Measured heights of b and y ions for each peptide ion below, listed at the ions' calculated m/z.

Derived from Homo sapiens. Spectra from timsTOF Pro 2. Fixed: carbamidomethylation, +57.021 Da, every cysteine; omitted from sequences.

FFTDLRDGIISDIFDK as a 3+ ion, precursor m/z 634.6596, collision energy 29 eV
295.144	179	b2
390.706	278	b6 2+
396.192	160	b3
409.208	155	y3
419.221	247	y7 2+
476.730	216	b8 2+
511.219	173	b4
522.292	22	y4
533.272	592	b9 2+
589.814	240	b10 2+
624.303	114	b5
637.319	219	y5
639.838	20	y11 2+
690.843	254	b12 2+
696.380	737	y12 2+
724.351	230	y6
753.894	426	y13 2+
804.417	999	y14 2+
837.435	278	y7
877.952	304	y15 2+
878.433	199	b15 2+
895.431	197	b7
950.519	216	y8
952.452	238	b8
1065.536	114	b9
1122.568	105	y10
1178.620	144	b10
1380.679	20	b12

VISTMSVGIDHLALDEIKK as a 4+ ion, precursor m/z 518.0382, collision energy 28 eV
213.160	408	b2
517.334	532	y4
627.332	428	b12 2+
632.361	616	y5
676.383	999	y12 2+
718.380	293	b7
725.917	467	y13 2+
745.445	378	y6
769.433	462	y14 2+
816.483	343	y7
834.953	711	y15 2+
885.477	442	y16 2+
929.567	159	y8
1066.625	288	y9
1181.652	283	y10

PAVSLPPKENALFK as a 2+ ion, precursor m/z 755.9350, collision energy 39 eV
268.166	898	b3
355.198	779	b4
478.302	999	y4
946.536	651	y8
1043.588	715	y9
1243.704	422	y11

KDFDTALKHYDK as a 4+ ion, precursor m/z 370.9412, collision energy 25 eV
281.635	801	y4 2+
391.198	468	b3
402.224	58	y6 2+
425.203	999	y3
437.743	661	y7 2+
506.225	526	b4
562.262	685	y4
690.357	396	y5
803.441	304	y6
874.478	357	y7

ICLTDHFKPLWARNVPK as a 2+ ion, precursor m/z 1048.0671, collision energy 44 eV
603.281	999	b5
1015.503	511	b8
1080.631	413	y9
1208.726	406	y10
1355.795	300	y11
1492.854	180	y12

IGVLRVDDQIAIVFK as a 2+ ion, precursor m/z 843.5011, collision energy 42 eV
294.181	602	y2
539.366	650	b5
577.371	999	y5
690.455	753	y6
753.462	579	b7
818.513	159	y7
868.489	602	b8
996.547	71	b9
1109.631	690	b10
1180.668	626	b11
1293.753	619	b12

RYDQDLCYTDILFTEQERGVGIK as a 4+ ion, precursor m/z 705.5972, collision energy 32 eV
317.218	419	y3
339.646	460	b5 2+
396.188	296	b6 2+
435.199	243	b3
473.308	202	y5
476.203	559	b7 2+
557.735	337	b8 2+
558.804	454	y10 2+
563.257	190	b4
608.259	337	b9 2+
629.409	141	y6
632.338	688	y11 2+
665.772	305	b10 2+
678.284	823	b5
688.880	926	y12 2+
722.314	440	b11 2+
745.422	202	y13 2+
758.452	161	y7
791.368	999	b6
802.936	422	y14 2+
853.460	650	y15 2+
886.510	120	y8
934.991	404	y16 2+
951.399	155	b7
967.435	299	b15 2+
1015.007	636	y17 2+
1015.553	445	y9
1071.549	223	y18 2+
1114.462	170	b8
1116.601	258	y10
1263.669	97	y11
1330.537	284	b10
1376.753	185	y12
1443.621	144	b11

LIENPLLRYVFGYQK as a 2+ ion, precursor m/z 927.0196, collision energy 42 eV
356.218	849	b3
470.261	999	b4
642.325	779	y5
793.482	549	b7
904.456	539	y7
949.583	460	b8
1060.557	549	y8
1211.715	400	b10
1383.778	509	y11

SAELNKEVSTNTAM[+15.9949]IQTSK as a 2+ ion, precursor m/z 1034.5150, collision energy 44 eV
576.335	999	y5
958.484	701	b9
1110.546	211	y10
1197.578	298	y11
1425.689	605	y13

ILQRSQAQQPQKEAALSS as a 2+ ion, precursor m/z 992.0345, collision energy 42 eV
577.283	759	y6
797.463	919	b7
925.521	773	b8
930.489	693	y9
1053.580	826	b9
1058.548	999	y10
1186.606	693	y11

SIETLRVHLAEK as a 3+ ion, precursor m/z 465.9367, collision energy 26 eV
201.123	230	b2
276.155	206	y2
330.166	170	b3
347.193	240	y3
460.277	216	y4
483.298	87	y8 2+
525.309	320	b9 2+
533.822	565	y9 2+
597.336	242	y5
598.343	999	y10 2+
625.349	306	b11 2+
654.885	257	y11 2+
696.404	245	y6
852.505	143	y7
936.526	204	b8
965.589	22	y8
1049.610	49	b9
1066.637	153	y9
1195.679	189	y10